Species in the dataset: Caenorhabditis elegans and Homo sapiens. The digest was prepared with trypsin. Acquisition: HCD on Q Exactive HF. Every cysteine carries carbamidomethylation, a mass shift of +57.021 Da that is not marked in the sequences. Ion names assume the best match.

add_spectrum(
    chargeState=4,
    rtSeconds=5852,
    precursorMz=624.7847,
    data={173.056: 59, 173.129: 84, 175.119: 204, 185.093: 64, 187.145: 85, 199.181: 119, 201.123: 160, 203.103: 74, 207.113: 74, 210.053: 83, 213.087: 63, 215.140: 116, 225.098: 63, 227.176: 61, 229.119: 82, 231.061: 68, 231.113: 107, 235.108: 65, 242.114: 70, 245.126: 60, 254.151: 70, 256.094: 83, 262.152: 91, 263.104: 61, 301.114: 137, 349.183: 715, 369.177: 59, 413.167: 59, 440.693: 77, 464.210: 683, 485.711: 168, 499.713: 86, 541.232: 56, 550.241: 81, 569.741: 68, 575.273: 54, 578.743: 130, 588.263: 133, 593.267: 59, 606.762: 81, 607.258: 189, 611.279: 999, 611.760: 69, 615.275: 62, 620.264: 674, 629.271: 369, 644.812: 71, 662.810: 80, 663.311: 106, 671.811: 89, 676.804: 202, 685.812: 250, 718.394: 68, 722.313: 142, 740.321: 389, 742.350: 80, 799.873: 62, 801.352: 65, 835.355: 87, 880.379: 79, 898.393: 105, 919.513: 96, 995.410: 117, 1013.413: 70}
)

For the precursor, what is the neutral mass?
Evaluating 4 × (m/z − 1.00728) gives 2495.110 Da.

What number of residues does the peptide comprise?
22 residues long.

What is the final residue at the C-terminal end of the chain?
Arginine, symbol R.

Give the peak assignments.
175.119: y1 +R, 262.152: y2 +S, 349.183: y3 +S, 464.210: y4 +D, 611.279: y5 +F, 740.321: y6 +E, 898.393: y8 +GT, 1013.413: y9 +D, 173.056: b2 +GD, 301.114: b3 +Q, 835.355: b7, 499.713: b8 2+ +Y, 550.241: b9 2+ +T, 578.743: b10 2+ +G, 629.271: b11 2+ +T, 685.812: b12 2+ +L, 742.350: b13 2+ +L, 799.873: b14 2+ +D, 245.126: y2-NH3, 593.267: y5-H2O, 722.313: y6-H2O, 880.379: y8-H2O, 440.693: y8-H2O 2+, 995.410: y9-H2O, 541.232: b9-H2O 2+, 569.741: b10-H2O 2+, 620.264: b11-H2O 2+, 676.804: b12-H2O 2+, 187.145: internal TL-CO, 199.181: internal LL-CO, 201.123: internal LD-CO, 215.140: internal TL, 227.176: internal LL, 229.119: internal LD, 235.108: internal FD-CO, 263.104: internal FD

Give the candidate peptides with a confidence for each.
GDQLHM(ox)HYTGTLLDGTEFDSSR
Chance of being right: 0.99

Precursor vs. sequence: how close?
Calculated m/z: 624.7829; error: +3.0 ppm.

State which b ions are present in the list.
b2, b3, b7, b8, b9, b10, b11, b12, b13 and b14.

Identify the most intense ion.
The ion y5 accounts for m/z 611.279: the last 5 residues (FDSSR), charge 1+.

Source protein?
peptidylprolyl isomerase (fkb-1, Q20107, Caenorhabditis elegans), residues 45 to 66.